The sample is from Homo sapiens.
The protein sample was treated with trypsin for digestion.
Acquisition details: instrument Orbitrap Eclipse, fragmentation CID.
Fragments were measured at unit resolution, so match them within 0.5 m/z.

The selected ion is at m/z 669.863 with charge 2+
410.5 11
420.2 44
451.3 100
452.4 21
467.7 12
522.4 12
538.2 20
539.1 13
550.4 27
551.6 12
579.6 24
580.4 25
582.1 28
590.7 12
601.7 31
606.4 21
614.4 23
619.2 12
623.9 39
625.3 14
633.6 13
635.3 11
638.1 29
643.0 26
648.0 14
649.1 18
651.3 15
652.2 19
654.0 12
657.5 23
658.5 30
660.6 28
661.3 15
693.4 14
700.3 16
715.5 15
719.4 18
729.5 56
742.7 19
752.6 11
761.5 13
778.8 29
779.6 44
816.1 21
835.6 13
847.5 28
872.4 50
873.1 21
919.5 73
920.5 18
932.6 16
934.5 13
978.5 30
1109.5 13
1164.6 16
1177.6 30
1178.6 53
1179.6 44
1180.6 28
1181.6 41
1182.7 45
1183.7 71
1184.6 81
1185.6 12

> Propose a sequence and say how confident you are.
#1 [+304.2071]-DSVLQMWR (prob. 95%)

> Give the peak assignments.
420.2 -> b1; 606.4 -> b3; 719.4 -> b4; 847.5 -> b5; 919.5 -> y7; 920.5 -> y7 13C; 978.5 -> b6; 1164.6 -> b7

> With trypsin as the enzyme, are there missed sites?
There are none.

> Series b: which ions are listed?
b1, b3, b4, b5, b6 and b7.

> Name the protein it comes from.
Transmembrane protein 177 (TMEM177, Q53S58), residues 296 to 303.